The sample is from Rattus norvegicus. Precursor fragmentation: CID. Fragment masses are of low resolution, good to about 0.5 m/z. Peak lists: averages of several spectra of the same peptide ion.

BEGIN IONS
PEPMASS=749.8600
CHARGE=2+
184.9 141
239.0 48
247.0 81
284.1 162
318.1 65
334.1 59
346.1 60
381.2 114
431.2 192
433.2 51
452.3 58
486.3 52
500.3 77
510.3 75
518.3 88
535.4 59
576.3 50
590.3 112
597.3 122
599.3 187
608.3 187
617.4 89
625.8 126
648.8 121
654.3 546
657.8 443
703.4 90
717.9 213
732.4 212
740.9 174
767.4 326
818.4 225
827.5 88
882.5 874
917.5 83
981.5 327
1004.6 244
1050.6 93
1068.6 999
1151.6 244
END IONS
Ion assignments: y10 = 1068.6, y8 = 882.5, y6 = 654.3, y12²⁺ = 657.8, y9 = 981.5, y7 = 767.4, b7 = 732.4, b4 = 431.2, y11²⁺ = 608.3, b6-H2O = 599.3, prec-H2O²⁺ = 740.9, b3 = 284.1, y5 = 597.3, y12-H2O²⁺ = 648.8, y3 = 381.2, y10-H2O = 1050.6, b6 = 617.4, b8-H2O = 827.5, b5 = 518.3, b5-H2O = 500.3, y4 = 510.3
Interpretation: LAVM[Oxidation]SVDLGSESM[Oxidation]K
Conf.: 99%
Mods: oxidation on M4 and oxidation on M13 | Monoisotopic mass: 1497.7055 Da | From protein: Hypoxia up-regulated protein 1 (Hyou1, Q63617) | Protein positions: 33-46 | Species: Rattus norvegicus